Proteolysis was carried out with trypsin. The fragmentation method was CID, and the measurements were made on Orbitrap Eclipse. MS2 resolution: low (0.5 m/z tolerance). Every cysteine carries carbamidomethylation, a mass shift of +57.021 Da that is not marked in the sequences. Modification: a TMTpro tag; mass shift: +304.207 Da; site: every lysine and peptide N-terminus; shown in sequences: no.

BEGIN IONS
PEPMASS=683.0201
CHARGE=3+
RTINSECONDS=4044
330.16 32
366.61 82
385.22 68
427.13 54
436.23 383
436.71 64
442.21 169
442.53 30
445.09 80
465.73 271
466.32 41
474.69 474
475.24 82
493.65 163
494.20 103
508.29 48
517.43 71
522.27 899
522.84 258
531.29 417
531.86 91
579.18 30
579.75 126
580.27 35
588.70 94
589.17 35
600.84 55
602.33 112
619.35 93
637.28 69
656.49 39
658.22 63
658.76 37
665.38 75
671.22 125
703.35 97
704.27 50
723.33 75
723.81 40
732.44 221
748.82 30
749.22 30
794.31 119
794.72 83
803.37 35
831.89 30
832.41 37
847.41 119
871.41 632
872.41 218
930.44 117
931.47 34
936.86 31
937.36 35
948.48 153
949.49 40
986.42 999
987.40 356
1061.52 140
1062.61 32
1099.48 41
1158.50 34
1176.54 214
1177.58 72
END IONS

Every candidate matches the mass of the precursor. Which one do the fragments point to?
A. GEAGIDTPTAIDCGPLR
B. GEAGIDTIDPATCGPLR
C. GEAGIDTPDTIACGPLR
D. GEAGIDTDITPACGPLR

Answer: B

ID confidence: 0.99
Labelled peaks: y3 (385.22), y8++ (436.23), y4 (442.21), b7++ (474.69), y9++ (493.65), b8-H2O++ (522.27), b8++ (531.29), b9-H2O++ (579.75), b9++ (588.70), y11++ (600.84), y5 (602.33), b4 (619.35), b10++ (637.28), y12++ (658.22), y6 (703.35), y6 isotope (704.27), b12++ (723.33), b5 (732.44), b13-H2O++ (794.31), b13++ (803.37), b14++ (831.89), b6 (847.41), y8 (871.41), y8 isotope (872.41), b7-H2O (930.44), b7-H2O isotope (931.47), b7 (948.48), b7 isotope (949.49), y9 (986.42), y9 isotope (987.40), b8 (1061.52), b8 isotope (1062.61), y10 (1099.48), b9 (1176.54), b9 isotope (1177.58)